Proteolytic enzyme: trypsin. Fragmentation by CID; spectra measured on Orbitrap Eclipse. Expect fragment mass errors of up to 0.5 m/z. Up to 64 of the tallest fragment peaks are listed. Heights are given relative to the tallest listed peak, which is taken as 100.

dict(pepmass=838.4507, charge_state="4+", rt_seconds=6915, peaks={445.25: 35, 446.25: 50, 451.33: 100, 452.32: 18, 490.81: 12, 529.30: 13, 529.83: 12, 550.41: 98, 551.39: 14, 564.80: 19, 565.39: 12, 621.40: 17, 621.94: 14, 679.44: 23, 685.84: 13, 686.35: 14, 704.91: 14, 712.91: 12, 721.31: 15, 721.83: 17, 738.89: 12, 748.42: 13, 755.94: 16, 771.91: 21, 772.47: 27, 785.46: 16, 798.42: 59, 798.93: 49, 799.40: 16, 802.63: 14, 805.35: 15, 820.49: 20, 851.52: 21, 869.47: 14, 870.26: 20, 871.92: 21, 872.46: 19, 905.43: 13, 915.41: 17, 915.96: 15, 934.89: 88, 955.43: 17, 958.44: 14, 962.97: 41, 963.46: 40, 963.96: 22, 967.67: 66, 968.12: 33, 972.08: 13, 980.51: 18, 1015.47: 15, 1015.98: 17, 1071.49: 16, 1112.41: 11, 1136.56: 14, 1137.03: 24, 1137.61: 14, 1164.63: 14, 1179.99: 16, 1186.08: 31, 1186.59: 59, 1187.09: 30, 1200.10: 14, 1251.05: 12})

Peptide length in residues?
Peptide length = 26 residues.

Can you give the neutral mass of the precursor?
The m/z less the proton mass (1.00728), all multiplied by 4, is 3349.774 Da.

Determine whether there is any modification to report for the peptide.
Yes, the following: a TMTpro tag on the N-terminus, carbamidomethylation on C4 and a TMTpro tag on K26.

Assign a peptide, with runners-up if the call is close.
#1 (+304.21)-SPVC(+57.02)PIVALEATAESLSELVEDGEVK(+304.21): firm

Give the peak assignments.
y1	451.33
y2	550.41
y3	679.44
y5	851.52
y6	980.51
y13^2	869.47
y15^2	955.43
y18^2	1112.41
b4	748.42
b6	958.44
b14^2	871.92
b15^2	915.41
b16^2	972.08
b17^2	1015.47
b19^2	1136.56
b20^2	1186.59
b13-H2O^2	798.42
b16-H2O^2	962.97
y1 M+1	452.32
y2 M+1	551.39